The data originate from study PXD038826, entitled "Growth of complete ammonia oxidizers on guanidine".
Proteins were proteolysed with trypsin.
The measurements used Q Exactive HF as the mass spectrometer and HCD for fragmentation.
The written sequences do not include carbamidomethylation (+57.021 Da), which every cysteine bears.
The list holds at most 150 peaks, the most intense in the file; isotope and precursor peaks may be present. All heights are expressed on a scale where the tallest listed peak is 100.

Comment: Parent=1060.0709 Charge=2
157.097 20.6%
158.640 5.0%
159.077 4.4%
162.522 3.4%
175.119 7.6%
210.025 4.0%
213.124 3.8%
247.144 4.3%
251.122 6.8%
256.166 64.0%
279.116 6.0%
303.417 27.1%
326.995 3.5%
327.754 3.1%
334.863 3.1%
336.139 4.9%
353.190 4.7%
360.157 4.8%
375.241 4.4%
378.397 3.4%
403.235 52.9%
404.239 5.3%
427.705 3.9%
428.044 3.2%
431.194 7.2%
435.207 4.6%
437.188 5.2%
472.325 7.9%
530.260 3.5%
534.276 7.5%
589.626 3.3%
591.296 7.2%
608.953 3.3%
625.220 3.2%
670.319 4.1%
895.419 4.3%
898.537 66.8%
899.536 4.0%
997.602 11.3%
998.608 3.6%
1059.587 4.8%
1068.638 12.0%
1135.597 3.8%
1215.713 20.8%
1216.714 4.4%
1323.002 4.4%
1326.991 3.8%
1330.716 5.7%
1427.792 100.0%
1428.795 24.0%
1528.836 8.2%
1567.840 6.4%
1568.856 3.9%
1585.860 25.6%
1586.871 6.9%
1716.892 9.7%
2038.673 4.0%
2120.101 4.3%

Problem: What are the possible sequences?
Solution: [Carbamyl]-IVFMGTPDFAVPSLEALLR
ID confidence: 90%

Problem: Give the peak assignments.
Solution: 157.097 (b1), 159.077 (GT internal), 175.119 (y1), 247.144 (VF internal), 251.122 (FM-CO internal), 256.166 (b2), 279.116 (FM internal), 336.139 (FMG internal), 360.157 (PDF internal), 375.241 (a3), 403.235 (b3), 404.239 (b3 isotope), 431.194 (PDFA internal), 435.207 (VFMG internal), 437.188 (FMGT internal), 472.325 (y4), 530.260 (PDFAV internal), 534.276 (b4), 591.296 (b5), 898.537 (y8), 899.536 (y8 isotope), 997.602 (y9), 998.608 (y9 isotope), 1068.638 (y10), 1215.713 (y11), 1216.714 (y11 isotope), 1427.792 (y13), 1428.795 (y13 isotope), 1528.836 (y14), 1567.840 (y15-H2O), 1568.856 (y15-H2O isotope), 1585.860 (y15), 1586.871 (y15 isotope), 1716.892 (y16)

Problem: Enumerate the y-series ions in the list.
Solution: y1, y4, y8, y9, y10, y11, y13, y14, y15 and y16.